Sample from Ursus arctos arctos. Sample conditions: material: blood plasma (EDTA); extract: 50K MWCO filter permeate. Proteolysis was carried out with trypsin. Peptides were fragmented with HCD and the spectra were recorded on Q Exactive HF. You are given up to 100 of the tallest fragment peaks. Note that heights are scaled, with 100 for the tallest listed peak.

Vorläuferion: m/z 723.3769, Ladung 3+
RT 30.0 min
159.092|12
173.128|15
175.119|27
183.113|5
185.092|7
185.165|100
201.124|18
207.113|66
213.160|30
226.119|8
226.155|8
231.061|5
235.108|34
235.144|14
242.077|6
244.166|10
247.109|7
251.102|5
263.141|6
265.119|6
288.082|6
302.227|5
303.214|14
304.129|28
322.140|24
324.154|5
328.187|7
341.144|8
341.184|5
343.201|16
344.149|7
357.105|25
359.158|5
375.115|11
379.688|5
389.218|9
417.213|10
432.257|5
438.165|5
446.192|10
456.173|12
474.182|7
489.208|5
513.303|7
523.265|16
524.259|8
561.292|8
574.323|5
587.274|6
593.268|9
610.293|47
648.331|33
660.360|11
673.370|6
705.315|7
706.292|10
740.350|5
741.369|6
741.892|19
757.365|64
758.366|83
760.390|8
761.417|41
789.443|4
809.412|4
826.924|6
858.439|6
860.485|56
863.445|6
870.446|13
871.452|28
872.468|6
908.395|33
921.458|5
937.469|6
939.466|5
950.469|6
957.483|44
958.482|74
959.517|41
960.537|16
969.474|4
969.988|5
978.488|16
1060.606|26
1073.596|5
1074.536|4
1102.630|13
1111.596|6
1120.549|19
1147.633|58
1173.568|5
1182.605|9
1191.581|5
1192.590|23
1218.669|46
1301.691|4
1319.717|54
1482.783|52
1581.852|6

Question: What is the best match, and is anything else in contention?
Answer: VLDDGSVYTASTVVLSEEKR
Est. probability: 99%
Next best: none close

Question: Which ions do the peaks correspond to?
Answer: y1 (175.119), a2 (185.165), b2 (213.160), internal DDG (288.082), y2 (303.214), b3 (328.187), internal LDD (344.149), internal DGSV (359.158), internal DDGS (375.115), y3 (432.257), y10^2 (574.323), b6 (587.274), y5 (648.331), y12^2 (660.360), y13^2 (741.892), y6 (761.417), y7 (860.485), y18-H2O^2 (969.474), y18^2 (978.488), y9 (1060.606), y10 (1147.633), y11 (1218.669), y12 (1319.717), y13 (1482.783), y14 (1581.852)